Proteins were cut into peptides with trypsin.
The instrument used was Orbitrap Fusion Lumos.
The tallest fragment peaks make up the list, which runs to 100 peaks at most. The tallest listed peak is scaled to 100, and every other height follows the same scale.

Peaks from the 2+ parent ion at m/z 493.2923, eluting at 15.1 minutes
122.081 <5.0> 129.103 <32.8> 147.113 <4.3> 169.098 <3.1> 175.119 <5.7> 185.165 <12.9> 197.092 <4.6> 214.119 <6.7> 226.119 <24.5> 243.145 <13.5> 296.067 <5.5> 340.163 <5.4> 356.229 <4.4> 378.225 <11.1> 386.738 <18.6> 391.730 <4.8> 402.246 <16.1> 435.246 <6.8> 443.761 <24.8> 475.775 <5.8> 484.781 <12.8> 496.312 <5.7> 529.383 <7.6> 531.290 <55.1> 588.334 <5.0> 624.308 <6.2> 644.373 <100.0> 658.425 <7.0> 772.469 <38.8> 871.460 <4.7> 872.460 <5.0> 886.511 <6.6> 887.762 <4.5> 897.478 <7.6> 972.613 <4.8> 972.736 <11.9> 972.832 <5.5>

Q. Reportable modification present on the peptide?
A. No modification to report.

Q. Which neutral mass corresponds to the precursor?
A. From (m/z − 1.00728) × 2 we get 984.570 Da.

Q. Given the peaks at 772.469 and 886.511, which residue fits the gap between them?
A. With a residue mass of 114.043, asparagine (N) matches the gap of 114.042.

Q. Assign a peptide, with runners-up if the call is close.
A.
* VNKLEVQR | 0.99

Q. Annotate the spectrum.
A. 644.373 (y(5)) | 531.290 (y(4)) | 772.469 (y(6)) | 443.761 (y(7)++) | 386.738 (y(6)++) | 402.246 (y(3)) | 243.145 (int(NK)) | 484.781 (prec-NH3++) | 378.225 (y(6)-NH3++) | 435.246 (y(7)-NH3++) | 214.119 (b(2)) | 886.511 (y(7)) | 175.119 (y(1)) | 197.092 (b(2)-NH3) | 356.229 (int(NKL))

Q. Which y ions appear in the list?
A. y1, y3, y4, y5, y6 and y7.